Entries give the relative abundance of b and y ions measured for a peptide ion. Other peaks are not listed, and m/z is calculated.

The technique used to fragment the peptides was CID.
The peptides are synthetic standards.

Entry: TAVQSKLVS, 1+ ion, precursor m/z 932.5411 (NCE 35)
272.160 5 b3
318.202 1 y3
400.219 32 b4
446.297 15 y4
487.251 50 b5
533.329 35 y5
615.346 111 b6
661.388 19 y6
728.430 417 b7
760.456 21 y7
827.499 999 b8
831.493 2 y8

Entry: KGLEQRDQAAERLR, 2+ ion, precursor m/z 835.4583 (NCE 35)
288.203 36 y2
299.208 7 b3
428.250 40 b4
444.304 101 y3
549.289 25 b10^2
556.309 27 b5
573.347 22 y4
613.810 63 b11^2
621.837 268 y10^2
644.384 16 y5
686.358 25 y11^2
691.860 99 b12^2
712.410 201 b6
715.421 29 y6
742.900 14 y12^2
748.402 586 b13^2
771.411 284 y13^2
827.437 999 b7
843.480 168 y7
955.496 33 b8
958.506 160 y8
1026.533 17 b9
1097.570 19 b10
1114.608 4 y9
1226.612 161 b11
1242.666 7 y10
1382.714 18 b12
1495.798 10 b13

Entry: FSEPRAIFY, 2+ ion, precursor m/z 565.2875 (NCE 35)
182.081 196 y1
235.108 111 b2
329.150 756 y2
364.150 86 b3
383.716 11 y6^2
401.216 26 b7^2
442.234 10 y3
448.237 42 y7^2
461.203 235 b4
474.751 361 b8^2
491.753 18 y8^2
513.271 8 y4
617.304 22 b5
669.372 17 y5
688.341 35 b6
766.425 714 y6
801.425 999 b7
895.467 253 y7
948.494 591 b8
982.499 62 y8

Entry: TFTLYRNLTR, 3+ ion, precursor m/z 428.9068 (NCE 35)
175.119 7 y1
195.129 1 y3^2
249.123 186 b2
252.150 1 y4^2
276.167 9 y2
330.201 8 y5^2
350.171 22 b3
389.251 11 y3
391.713 30 b6^2
411.733 60 y6^2
448.735 3 b7^2
463.255 4 b4
468.275 68 y7^2
503.294 15 y4
505.277 8 b8^2
518.799 999 y8^2
555.801 4 b9^2
592.333 32 y9^2
626.318 1 b5
1009.547 1 b8

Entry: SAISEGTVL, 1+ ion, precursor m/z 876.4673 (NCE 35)
272.160 1 b3
359.193 6 b4
389.239 2 y4
488.235 39 b5
518.282 50 y5
545.257 32 b6
605.314 117 y6
646.304 149 b7
718.398 42 y7
745.373 999 b8
789.435 1 y8

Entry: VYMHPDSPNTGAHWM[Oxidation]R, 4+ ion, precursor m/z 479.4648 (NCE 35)
175.119 2 y1
215.769 1 y4^3
258.455 2 y6^3
263.139 60 b2
266.123 2 b4^2
292.138 1 y7^3
322.154 2 y2
323.150 8 y4^2
330.152 1 y8^3
358.668 3 y5^2
362.503 26 y9^3
372.163 8 b6^2
387.179 8 y6^2
391.514 7 y10^3
394.180 5 b3
415.679 9 b7^2
437.703 11 y7^2
462.207 185 y12^3
464.205 12 b8^2
469.875 27 b13^3
494.725 8 y8^2
507.893 70 y13^3
508.234 70 y3
521.227 2 b9^2
531.238 28 b4
531.902 10 b14^3
543.251 23 y9^2
551.573 999 y14^3
571.750 5 b10^2
580.913 3 b15^3
586.767 26 y10^2
600.261 50 b11^2
605.928 651 y15^3
628.291 2 b5
635.780 2 b12^2
644.280 14 y11^2
645.293 12 y4
692.807 273 y12^2
704.309 1 b13^2
716.330 7 y5
743.318 2 b6
761.336 6 y13^2
773.351 3 y6
797.349 1 b14^2
830.350 8 b7
870.867 1 b15^2
874.399 1 y7
1085.495 1 y9
1172.527 1 y10
1287.553 1 y11

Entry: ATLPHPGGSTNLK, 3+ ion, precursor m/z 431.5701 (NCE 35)
147.113 26 y1
173.092 98 b2
238.147 3 y4^2
260.197 4 y2
286.176 31 b3
309.174 2 b6^2
310.174 2 y6^2
337.685 7 b7^2
366.195 5 b8^2
374.240 106 y3
387.211 144 y8^2
455.741 85 y9^2
460.235 3 b10^2
475.287 10 y4
504.267 814 y10^2
520.288 19 b5
560.809 999 y11^2
562.320 21 y5
611.333 134 y12^2
617.341 23 b6
619.341 4 y6
674.362 4 b7
676.362 4 y7
731.383 1 b8
773.415 28 y8
910.474 1 y9
1007.527 1 y10

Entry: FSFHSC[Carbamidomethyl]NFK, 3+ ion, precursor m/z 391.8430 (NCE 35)
147.113 15 y1
235.108 109 b2
260.121 37 b4^2
284.631 4 y4^2
294.181 11 y2
303.637 12 b5^2
328.147 44 y5^2
382.176 79 b3
383.652 46 b6^2
396.677 103 y6^2
408.224 14 y3
470.211 579 y7^2
513.727 999 y8^2
514.208 495 b8^2
519.235 129 b4
568.255 16 y4
606.267 1 b5
655.287 84 y5
766.298 1 b6
792.346 11 y6
880.341 8 b7

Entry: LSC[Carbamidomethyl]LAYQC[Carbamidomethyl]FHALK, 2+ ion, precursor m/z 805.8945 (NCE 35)
260.197 68 y2
331.234 108 y3
361.154 123 b3
388.200 46 y6^2
452.229 27 y7^2
468.293 194 y4
474.238 110 b4
533.761 32 y8^2
545.275 139 b5
569.279 77 y9^2
615.361 191 y5
676.300 172 b11^2
705.836 639 y11^2
708.339 142 b6
732.842 177 b12^2
749.352 370 y12^2
775.392 596 y6
836.397 59 b7
903.451 453 y7
996.428 41 b8
1066.514 999 y8
1137.551 757 y9
1143.496 74 b9
1250.635 187 y10
1280.555 172 b10
1351.592 172 b11
1410.666 38 y11
1464.676 287 b12

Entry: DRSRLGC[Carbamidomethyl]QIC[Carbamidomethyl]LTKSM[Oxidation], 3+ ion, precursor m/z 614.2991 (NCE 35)
180.087 10 b3^2
191.094 2 y3^2
253.085 85 y2
258.138 13 b4^2
272.135 12 b2
298.160 7 y5^2
343.191 25 b6^2
359.167 11 b3
378.175 12 y6^2
381.180 47 y3
423.206 27 b7^2
482.228 90 y4
487.235 66 b8^2
515.268 53 b4
543.777 108 b9^2
578.762 121 y9^2
595.312 114 y5
607.272 12 y10^2
623.793 61 b10^2
628.353 8 b5
680.335 145 b11^2
685.374 18 b6
730.858 311 b12^2
755.343 72 y6
785.381 70 y13^2
794.906 999 b13^2
838.422 166 b14^2
845.405 92 b7
863.431 18 y14^2
868.427 32 y7
973.463 6 b8
996.485 6 y8
1086.547 1 b9
1156.516 1 y9
1213.537 1 y10
1246.578 1 b10
1326.621 4 y11

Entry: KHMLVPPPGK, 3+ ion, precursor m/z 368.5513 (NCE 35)
147.113 11 y1
199.104 41 b3^2
204.134 2 y2
248.150 992 y5^2
255.646 58 b4^2
266.161 22 b2
297.684 73 y6^2
301.187 40 y3
305.181 999 b5^2
353.707 207 b6^2
397.202 20 b3
398.240 175 y4
402.233 20 b7^2
419.746 6 y8^2
450.760 4 b8^2
479.271 22 b9^2
495.293 968 y5
510.286 89 b4
594.361 31 y6
609.354 297 b5
706.407 1 b6
707.445 2 y7

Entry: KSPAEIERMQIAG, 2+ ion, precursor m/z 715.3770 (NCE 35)
216.134 22 b2
260.160 57 y3
313.187 10 b3
338.184 9 y6^2
378.200 8 b7^2
384.224 11 b4
388.219 24 y4
456.251 9 b8^2
459.247 8 y8^2
513.267 83 b5
519.260 7 y5
521.771 97 b9^2
559.287 5 y10^2
585.800 352 b10^2
607.814 375 y11^2
626.351 67 b6
642.342 871 b11^2
651.330 85 y12^2
675.361 156 y6
677.861 999 b12^2
755.393 48 b7
804.403 157 y7
911.495 45 b8
917.487 226 y8
1042.535 120 b9
1046.530 123 y9
1117.567 65 y10
1170.594 50 b10
1214.620 580 y11
1283.678 50 b11
1301.652 241 y12

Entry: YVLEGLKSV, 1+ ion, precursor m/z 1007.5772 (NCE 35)
333.213 85 y3
376.223 27 b3
446.297 29 y4
503.319 187 y5
505.266 58 b4
562.287 203 b5
632.361 115 y6
675.371 643 b6
745.445 257 y7
803.466 300 b7
844.514 31 y8
890.498 999 b8

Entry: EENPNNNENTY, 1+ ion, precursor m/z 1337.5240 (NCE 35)
373.135 1 b3
397.172 1 y3
470.188 2 b4
526.214 2 y4
584.231 7 b5
640.257 19 y5
698.274 54 b6
754.300 44 y6
812.317 53 b7
868.343 34 y7
941.360 131 b8
965.396 999 y8
1055.402 109 b9
1079.439 441 y9
1156.450 280 b10
1208.481 4 y10